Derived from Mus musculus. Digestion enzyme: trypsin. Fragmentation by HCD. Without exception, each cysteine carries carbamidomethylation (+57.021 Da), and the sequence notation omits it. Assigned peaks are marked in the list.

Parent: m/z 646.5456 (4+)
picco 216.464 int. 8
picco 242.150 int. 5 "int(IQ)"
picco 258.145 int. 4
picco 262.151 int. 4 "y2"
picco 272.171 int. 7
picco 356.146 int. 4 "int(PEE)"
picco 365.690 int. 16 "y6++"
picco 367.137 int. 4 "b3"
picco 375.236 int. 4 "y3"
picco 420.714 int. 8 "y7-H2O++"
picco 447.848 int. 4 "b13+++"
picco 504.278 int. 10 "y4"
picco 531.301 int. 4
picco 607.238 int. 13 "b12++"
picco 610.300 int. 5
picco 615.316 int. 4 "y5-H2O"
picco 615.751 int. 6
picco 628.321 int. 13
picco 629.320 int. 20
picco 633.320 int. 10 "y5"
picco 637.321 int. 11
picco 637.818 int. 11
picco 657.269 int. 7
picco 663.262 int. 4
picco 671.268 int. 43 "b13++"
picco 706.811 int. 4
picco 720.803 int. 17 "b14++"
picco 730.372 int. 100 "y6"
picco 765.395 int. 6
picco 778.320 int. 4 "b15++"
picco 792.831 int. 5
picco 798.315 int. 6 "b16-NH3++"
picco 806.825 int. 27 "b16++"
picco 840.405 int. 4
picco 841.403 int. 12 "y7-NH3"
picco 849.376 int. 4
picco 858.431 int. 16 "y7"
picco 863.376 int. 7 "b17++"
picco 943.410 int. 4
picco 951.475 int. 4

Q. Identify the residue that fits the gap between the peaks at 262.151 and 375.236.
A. It works out to 113.085, which fits leucine or isoleucine (L/I) (residue mass 113.084).

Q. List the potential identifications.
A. DNHHQGSHGDGAQVN(deam)GIQPEEISR
Chance of being right: 0.98
Alternative assignments: none close

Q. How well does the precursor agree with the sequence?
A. The theoretical m/z is 646.5446, which gives an error of +1.5 ppm.

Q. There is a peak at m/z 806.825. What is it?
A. The identity of the m/z 806.825 peak is b16++: the first 16 residues (DNHHQGSHGDGAQVNG), charge 2+.

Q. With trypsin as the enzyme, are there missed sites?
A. No site was missed.

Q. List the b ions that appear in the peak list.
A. b3, b12, b13, b14, b15, b16 and b17.